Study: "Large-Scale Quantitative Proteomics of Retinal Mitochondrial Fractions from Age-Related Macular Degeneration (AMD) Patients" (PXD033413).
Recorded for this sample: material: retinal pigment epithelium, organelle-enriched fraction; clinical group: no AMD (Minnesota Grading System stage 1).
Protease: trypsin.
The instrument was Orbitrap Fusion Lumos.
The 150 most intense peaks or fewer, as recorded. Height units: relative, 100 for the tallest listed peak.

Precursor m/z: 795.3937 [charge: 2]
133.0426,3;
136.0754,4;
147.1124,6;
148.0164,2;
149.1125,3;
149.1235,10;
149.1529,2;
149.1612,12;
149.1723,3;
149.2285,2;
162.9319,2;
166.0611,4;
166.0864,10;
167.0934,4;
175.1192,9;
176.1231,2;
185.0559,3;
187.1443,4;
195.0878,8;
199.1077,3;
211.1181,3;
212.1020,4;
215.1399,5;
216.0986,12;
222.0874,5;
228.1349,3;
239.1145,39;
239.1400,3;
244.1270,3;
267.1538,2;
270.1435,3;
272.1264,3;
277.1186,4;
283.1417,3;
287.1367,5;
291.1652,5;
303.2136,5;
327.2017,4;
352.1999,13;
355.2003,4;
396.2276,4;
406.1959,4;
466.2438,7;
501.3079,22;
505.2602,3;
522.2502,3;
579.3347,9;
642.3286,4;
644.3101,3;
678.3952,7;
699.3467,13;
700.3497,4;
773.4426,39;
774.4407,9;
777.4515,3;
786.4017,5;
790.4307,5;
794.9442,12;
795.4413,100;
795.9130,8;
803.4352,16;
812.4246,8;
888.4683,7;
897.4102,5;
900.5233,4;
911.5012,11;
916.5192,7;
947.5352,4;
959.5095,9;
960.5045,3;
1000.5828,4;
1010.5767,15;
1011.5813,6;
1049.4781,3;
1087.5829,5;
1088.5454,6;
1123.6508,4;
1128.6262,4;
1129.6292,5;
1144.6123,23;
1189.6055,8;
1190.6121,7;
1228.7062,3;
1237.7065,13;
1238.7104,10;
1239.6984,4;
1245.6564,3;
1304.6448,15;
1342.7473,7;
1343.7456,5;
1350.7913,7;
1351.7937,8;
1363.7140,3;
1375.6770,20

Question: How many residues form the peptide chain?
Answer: A total of 14 residues.

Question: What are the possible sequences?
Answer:
1) LTGETEADPEMIKR - 99%

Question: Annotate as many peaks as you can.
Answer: y1+ = 175.1192, y1+ M+1 = 176.1231, a2+ = 187.1443, b2+ = 215.1399, y2+ = 303.2136, b13-H2O++ = 699.3467, y6+ = 773.4426, y6+ M+1 = 774.4407, parent-H2O++ = 786.4017, y7+ = 888.4683, y8+ = 959.5095, y8+ M+1 = 960.5045, y9+ = 1088.5454, y10+ = 1189.6055, y10+ M+1 = 1190.6121, y12+ = 1375.6770